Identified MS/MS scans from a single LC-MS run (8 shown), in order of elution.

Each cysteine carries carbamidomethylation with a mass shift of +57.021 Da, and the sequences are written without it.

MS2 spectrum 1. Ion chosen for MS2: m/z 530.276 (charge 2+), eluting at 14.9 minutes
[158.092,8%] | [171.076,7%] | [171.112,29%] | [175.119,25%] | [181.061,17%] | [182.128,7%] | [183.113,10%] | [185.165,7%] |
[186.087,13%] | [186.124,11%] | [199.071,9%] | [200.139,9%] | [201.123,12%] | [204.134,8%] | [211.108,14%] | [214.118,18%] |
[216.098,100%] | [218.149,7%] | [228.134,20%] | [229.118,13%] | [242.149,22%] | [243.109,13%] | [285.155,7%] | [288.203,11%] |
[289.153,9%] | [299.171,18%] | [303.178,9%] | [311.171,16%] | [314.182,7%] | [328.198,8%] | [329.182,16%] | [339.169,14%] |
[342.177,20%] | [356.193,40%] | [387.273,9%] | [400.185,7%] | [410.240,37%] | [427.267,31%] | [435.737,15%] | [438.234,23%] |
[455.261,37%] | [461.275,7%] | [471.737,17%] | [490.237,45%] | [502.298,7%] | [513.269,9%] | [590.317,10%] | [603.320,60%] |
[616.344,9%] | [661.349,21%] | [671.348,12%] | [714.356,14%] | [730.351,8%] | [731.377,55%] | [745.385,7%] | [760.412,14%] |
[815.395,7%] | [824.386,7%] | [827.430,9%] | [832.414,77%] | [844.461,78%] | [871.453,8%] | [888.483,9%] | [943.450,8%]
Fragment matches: 158.092 [y1-NH3]; 175.119 [y1]; 200.139 [a2]; 211.108 [b2-NH3]; 228.134 [b2]; 288.203 [y2]; 387.273 [y3]; 471.737 [y8-H2O^2]; 502.298 [y4]; 616.344 [y5]; 745.385 [y6]; 815.395 [y7-NH3]; 832.414 [y7]; 943.450 [y8-NH3]
ID: VQSENDVIR [99%]
Molecular formula: C43H74N14O17; Explained intensity: 19%; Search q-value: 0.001

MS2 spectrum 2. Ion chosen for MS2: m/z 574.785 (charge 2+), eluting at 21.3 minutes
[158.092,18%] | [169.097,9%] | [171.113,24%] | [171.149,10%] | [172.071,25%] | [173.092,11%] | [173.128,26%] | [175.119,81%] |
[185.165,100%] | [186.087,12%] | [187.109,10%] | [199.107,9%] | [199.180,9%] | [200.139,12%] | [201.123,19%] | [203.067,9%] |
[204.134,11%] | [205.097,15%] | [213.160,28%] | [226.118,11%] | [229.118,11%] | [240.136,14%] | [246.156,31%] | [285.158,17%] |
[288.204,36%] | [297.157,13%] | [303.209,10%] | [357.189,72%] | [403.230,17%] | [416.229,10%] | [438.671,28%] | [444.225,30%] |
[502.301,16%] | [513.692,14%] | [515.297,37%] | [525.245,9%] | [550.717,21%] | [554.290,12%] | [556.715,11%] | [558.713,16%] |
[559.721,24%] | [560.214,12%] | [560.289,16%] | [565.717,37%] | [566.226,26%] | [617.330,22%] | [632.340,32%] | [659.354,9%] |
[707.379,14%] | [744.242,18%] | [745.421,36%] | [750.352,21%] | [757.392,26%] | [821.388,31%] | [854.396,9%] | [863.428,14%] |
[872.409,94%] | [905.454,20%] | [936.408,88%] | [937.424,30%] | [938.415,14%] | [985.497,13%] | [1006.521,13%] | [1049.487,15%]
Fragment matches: 158.092 [y1-NH3]; 175.119 [y1]; 185.165 [a2]; 213.160 [b2]; 403.230 [y3]; 502.301 [y4]; 525.245 [y9^2]; 617.330 [y5]; 821.388 [y7]; 872.409 [y8-CH4SO]; 936.408 [y8]; 985.497 [y9-CH4SO]; 1049.487 [y9]
ID: VLDGM(+15.99)DVVER [99%]
Molecular formula: C47H81N13O18S; Explained intensity: 35%; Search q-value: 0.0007

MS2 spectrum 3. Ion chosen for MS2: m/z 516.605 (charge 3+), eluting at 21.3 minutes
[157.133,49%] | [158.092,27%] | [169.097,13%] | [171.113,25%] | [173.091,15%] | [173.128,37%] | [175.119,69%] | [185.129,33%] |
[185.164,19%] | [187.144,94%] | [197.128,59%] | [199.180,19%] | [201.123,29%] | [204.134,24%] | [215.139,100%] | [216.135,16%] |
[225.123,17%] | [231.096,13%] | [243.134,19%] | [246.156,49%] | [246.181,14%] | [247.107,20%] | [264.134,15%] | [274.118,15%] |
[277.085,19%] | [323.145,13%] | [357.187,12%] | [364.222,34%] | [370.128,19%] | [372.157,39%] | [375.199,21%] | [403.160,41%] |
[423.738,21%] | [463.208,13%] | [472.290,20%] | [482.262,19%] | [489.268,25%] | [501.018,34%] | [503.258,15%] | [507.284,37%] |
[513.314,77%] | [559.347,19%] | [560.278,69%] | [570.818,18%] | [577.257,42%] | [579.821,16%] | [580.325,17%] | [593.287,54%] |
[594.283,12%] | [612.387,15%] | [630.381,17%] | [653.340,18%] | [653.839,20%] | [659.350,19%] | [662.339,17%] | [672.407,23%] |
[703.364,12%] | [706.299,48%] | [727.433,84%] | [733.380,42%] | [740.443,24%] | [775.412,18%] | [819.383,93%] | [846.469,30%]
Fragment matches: 215.139 [a2]; 225.123 [b2-H2O]; 243.134 [b2]; 246.181 [y2]; 364.222 [y7^2]; 372.157 [b3-H2O]; 482.262 [int(PAAEL)]; 559.347 [y5]; 570.818 [y11-H2O^2]; 579.821 [y11^2]; 580.325 [y11^2 isotope]; 630.381 [y6]; 653.340 [y12^2]; 653.839 [y12^2 isotope]; 727.433 [y7]
ID: EIM(+15.99)ESSKPAAELVK [90%]
Molecular formula: C66H114N16O24S; Explained intensity: 23%; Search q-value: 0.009

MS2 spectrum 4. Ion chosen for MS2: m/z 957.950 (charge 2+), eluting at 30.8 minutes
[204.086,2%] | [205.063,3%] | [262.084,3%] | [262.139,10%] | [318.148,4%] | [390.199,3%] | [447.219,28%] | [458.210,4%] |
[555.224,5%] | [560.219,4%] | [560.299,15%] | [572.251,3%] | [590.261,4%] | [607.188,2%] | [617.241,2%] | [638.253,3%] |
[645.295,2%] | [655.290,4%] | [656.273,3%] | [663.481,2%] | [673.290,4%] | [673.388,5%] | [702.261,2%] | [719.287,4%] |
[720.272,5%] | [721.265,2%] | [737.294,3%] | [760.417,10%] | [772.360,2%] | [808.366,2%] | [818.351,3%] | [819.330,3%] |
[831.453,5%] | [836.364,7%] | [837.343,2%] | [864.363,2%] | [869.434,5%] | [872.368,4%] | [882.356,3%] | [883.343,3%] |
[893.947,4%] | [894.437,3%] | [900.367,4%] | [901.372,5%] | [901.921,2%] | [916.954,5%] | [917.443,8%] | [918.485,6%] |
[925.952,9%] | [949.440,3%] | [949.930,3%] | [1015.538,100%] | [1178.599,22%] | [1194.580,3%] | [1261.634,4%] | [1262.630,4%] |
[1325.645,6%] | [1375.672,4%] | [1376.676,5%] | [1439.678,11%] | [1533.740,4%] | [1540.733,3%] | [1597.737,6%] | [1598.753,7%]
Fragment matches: 205.063 [int(GM(+15.99))]; 262.084 [int(NM(+15.99))]; 262.139 [y2]; 318.148 [b3]; 390.199 [y3]; 447.219 [y4]; 458.210 [b5-H2O]; 560.299 [y5]; 572.251 [b6-H2O]; 590.261 [b6]; 673.388 [y6]; 719.287 [b7-H2O]; 720.272 [b7-NH3]; 737.294 [b7]; 760.417 [y7]; 831.453 [y8]; 836.364 [b8-CH4SO]; 882.356 [b8-H2O]; 900.367 [b8]; 918.485 [y9]; 925.952 [parent-CH4SO^2]; 949.440 [parent-NH3^2]; 1015.538 [y10]; 1178.599 [y11]; 1261.634 [y12-CH4SO]; 1262.630 [y12-CH4SO isotope]; 1325.645 [y12]; 1439.678 [y13]; 1540.733 [y14]; 1597.737 [y15]; 1598.753 [y15 isotope]
ID: LGM(+15.99)GTNM(+15.99)YPSASLLGQDK [99%]
Molecular formula: C80H131N21O29S2; Explained intensity: 73%; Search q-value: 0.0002

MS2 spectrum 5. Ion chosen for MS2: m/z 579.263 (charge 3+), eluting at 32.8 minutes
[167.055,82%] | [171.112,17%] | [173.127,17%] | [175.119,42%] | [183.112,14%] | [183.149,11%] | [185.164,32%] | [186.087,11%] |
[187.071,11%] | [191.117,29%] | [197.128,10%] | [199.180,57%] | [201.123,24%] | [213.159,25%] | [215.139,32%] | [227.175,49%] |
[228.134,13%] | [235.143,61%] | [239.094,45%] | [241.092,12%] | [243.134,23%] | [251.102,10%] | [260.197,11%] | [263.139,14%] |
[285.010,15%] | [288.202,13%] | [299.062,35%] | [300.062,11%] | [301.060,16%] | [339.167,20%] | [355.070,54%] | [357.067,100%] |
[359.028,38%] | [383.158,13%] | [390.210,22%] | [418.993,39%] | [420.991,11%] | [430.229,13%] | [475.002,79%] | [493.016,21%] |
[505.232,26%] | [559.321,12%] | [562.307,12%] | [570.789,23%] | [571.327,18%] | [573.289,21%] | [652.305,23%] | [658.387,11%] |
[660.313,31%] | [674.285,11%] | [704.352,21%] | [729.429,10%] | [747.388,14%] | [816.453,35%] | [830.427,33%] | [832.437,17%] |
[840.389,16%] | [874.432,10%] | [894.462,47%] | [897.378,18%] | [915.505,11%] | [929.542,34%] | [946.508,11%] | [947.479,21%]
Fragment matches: 175.119 [y1]; 191.117 [a2]; 390.210 [y3]; 505.232 [y4]; 652.305 [y5]; 840.389 [y7]
ID: AFVDHYYSTFDTNR [90%]
Molecular formula: C79H106N20O25; Explained intensity: 10%; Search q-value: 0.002

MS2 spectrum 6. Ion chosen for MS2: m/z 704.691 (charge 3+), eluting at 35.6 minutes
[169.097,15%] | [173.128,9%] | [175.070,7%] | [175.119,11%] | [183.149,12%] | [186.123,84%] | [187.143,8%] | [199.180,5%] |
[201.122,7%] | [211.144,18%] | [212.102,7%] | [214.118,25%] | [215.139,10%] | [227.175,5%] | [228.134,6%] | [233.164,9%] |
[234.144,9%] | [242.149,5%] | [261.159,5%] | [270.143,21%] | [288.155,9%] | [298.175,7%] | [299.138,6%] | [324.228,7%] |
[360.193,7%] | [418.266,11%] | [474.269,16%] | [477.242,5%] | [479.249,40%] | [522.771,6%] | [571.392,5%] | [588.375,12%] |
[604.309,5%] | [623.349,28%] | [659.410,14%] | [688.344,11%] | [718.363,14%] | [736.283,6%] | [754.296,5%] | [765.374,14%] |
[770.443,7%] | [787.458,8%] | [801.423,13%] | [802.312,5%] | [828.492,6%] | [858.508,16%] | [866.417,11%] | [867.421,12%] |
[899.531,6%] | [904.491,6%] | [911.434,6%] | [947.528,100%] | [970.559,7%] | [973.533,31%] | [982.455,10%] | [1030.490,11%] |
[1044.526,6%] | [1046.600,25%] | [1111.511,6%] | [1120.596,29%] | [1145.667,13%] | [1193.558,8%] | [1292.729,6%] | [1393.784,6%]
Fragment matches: 186.123 [a2]; 214.118 [b2]; 474.269 [y8^2]; 477.242 [int(LPHE)]; 623.349 [y5]; 688.344 [int(PNLPHE)]; 802.312 [b8-H2O]; 947.528 [y8]; 1046.600 [y9]; 1145.667 [y10]; 1292.729 [y11]; 1393.784 [y12]
ID: NVSSDSETFVVPNLPHEIK [90%]
Molecular formula: C93H146N24O32; Explained intensity: 38%; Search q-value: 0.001

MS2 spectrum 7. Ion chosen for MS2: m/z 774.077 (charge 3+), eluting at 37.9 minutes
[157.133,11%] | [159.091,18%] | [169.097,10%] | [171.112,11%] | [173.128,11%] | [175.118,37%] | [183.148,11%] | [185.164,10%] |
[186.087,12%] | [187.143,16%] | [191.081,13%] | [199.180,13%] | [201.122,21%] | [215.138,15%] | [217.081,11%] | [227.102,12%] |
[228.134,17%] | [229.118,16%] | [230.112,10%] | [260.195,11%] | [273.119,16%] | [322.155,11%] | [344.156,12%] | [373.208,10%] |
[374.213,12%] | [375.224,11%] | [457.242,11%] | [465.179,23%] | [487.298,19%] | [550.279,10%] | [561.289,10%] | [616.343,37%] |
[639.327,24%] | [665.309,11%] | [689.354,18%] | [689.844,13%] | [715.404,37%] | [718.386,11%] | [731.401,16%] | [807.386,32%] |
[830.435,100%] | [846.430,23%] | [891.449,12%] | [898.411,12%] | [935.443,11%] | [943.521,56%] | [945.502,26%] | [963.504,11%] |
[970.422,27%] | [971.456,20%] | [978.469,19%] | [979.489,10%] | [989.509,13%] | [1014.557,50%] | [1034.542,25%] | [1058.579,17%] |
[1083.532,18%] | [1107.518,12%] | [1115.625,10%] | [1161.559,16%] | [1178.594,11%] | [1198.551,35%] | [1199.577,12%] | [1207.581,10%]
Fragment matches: 171.112 [int(LG)]; 175.118 [y1]; 186.087 [int(GQ)]; 201.122 [int(ID-CO)]; 228.134 [int(LGG)]; 229.118 [int(ID)]; 273.119 [int(SGQ)]; 344.156 [int(ASGQ)]; 374.213 [b3]; 487.298 [y4]; 561.289 [b11^2]; 616.343 [y5]; 639.327 [b5]; 689.354 [b14^2]; 715.404 [y6]; 830.435 [y7]; 943.521 [y8]; 945.502 [b9-H2O]; 963.504 [b9]; 1014.557 [y9]; 1034.542 [b10]; 1161.559 [b12-NH3]; 1178.594 [b12]
ID: IM(+15.99)IHQPLGGASGQAIDVEIQAR [99%]
Molecular formula: C99H166N30O32S; Explained intensity: 50%; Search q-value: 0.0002

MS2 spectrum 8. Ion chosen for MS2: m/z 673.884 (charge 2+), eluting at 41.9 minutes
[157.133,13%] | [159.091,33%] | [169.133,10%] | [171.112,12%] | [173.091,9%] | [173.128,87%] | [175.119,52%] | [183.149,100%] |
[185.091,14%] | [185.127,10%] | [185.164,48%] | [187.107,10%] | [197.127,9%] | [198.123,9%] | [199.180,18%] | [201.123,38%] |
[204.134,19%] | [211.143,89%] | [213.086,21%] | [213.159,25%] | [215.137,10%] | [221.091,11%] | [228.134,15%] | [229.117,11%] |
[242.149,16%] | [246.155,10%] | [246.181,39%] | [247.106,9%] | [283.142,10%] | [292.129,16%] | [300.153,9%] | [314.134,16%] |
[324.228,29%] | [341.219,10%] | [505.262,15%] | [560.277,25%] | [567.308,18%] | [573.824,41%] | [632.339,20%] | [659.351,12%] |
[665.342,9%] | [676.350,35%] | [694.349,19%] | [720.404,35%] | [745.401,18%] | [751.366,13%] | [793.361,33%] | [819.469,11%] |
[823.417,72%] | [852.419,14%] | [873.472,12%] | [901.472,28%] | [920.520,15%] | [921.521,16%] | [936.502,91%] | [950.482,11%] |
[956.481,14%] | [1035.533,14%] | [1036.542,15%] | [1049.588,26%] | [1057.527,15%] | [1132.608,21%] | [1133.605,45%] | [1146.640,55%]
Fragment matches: 173.128 [a2]; 201.123 [b2]; 246.181 [y2]; 324.228 [int(PLL)]; 573.824 [y10^2]; 676.350 [y6]; 823.417 [y7]; 936.502 [y8]; 1049.588 [y9]; 1146.640 [y10]
ID: TVPLLFSEVDVK [99%]
Molecular formula: C63H103N13O19; Explained intensity: 32%; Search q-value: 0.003

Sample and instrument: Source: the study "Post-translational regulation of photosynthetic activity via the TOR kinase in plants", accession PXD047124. The sample was obtained from Nicotiana benthamiana. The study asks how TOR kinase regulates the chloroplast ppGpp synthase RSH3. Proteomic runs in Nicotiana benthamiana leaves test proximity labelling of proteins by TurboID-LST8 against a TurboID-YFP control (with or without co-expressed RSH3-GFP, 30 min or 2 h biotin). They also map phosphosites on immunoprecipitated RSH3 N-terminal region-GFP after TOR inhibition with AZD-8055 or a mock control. Proteins were cut into peptides with trypsin. Instrument: Q Exactive; fragmentation: HCD.